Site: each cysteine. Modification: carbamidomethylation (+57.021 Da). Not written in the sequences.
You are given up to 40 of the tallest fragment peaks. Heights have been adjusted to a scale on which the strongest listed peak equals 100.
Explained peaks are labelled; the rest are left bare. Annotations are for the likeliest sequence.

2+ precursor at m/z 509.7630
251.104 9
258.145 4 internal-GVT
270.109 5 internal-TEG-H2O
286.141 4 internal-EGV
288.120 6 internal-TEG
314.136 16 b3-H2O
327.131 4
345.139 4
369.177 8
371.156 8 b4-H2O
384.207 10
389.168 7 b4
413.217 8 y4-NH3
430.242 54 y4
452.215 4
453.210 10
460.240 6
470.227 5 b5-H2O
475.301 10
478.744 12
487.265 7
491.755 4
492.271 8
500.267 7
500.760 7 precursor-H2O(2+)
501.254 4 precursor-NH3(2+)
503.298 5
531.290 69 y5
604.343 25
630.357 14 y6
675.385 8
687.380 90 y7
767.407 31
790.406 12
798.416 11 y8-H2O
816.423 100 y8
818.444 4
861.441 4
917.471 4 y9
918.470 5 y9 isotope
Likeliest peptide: TTEGVTPASR (0.99)
Mods: none
Molecular formula: C41H71N13O17
Cleavages seen: 6 of 9
Measured neutral mass: 1017.511 Da
Residues the ladder does not order: P7-R10

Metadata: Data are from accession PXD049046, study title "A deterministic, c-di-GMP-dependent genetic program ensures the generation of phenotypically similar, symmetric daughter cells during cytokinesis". Sample origin: Myxococcus xanthus. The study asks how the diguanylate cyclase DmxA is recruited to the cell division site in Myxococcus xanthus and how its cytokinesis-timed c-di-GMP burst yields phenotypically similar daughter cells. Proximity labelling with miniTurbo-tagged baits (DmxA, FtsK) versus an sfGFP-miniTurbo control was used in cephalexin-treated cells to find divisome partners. Recorded for this sample: material: cells; treatment: biotin 100 µM and cephalexin 35 µg/ml; time: 4 h; medium: 1% CTT liquid medium; extract: streptavidin enrichment of biotinylated proteins, on-bead tryptic digest. The digesting enzyme was trypsin. Which instrument and fragmentation? Orbitrap Exploris 480 and HCD.